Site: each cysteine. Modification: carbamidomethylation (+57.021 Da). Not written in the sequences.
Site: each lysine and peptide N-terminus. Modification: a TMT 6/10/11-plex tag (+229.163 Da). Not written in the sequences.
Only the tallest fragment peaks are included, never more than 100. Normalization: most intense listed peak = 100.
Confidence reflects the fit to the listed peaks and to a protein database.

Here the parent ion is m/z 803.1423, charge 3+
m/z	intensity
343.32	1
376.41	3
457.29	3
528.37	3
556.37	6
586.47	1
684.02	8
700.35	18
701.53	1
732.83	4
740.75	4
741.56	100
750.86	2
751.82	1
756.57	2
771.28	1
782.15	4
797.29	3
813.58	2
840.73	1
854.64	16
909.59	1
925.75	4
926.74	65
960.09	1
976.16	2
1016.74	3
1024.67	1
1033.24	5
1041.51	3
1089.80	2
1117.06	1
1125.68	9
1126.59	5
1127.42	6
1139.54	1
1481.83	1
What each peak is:
* 376.41 = y1
* 700.35 = y4
* 1041.51 = y7
* 813.58 = y10++
* 1033.24 = y14++
* 457.29 = b2
* 556.37 = b3
* 684.02 = b8++
* 1481.83 = b9
* 741.56 = b9++
* 854.64 = b11++
* 1016.74 = b14++
* 528.37 = a3
* 926.74 = y12++ or y6
* 797.29 = precursor-H2O+++
* 701.53 = y4 M+1
Match: LNVPENLKDPEPNIK
Probability: 0.99
Mods: only the fixed ones
Theoretical neutral mass: 2406.4091 Da
Precursor mass error: -1.7 ppm
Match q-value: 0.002
Source protein: Microtubule-associated protein 1B (Map1b, P14873)
Organism: Mus musculus
Measured neutral mass: 2406.405 Da
Cleavage: one end was not made by the enzyme
Order not shown by the fragments: P4-E5, N6-K8, P10-E11, P12-I14

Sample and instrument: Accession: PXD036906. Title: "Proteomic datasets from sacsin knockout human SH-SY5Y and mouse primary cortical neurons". This one is from Mus musculus. Peptides were produced with trypsin as the protease. These are CID spectra. Expect fragment mass errors of up to 0.5 m/z.